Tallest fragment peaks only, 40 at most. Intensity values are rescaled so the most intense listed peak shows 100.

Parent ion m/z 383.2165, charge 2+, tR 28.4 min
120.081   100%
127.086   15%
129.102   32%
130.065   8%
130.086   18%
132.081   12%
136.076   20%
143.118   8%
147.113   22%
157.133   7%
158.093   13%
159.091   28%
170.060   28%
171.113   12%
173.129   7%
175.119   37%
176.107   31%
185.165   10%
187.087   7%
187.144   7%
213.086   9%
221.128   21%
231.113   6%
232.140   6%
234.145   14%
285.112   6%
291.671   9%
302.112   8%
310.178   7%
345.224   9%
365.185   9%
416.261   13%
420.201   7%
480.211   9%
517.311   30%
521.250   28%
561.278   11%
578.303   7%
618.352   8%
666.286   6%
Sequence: FTTALGR [strong]; or TFTAAVR [very weak]
Mods: none | Mass error: +0.5 ppm | Matched intensity: 38% | Source protein: Signal transducer and transcription activator 6 (Stat6, P52633) | Position in protein: 130-136 | Organism: Mus musculus
Annotated peaks (best match): 120.081 [imm(F)], 158.093 [y1-NH3], 175.119 [y1], 221.128 [a2], 231.113 [b2-H2O], 232.140 [y2], 345.224 [y3], 416.261 [y4], 517.311 [y5], 618.352 [y6]

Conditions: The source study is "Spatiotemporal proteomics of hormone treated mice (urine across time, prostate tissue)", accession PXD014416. organism=Mus musculus. Urine: 3 kDa filter, urea in-solution trypsin digestion, C18 desalting. Prostate: SDS/deoxycholate homogenization, 30 kDa filter-aided trypsin digestion, SCX and C18 cleanup. NanoLC C18, Q Exactive HF, top-15 DDA HCD, label-free. Protease: trypsin. Fragmented using HCD.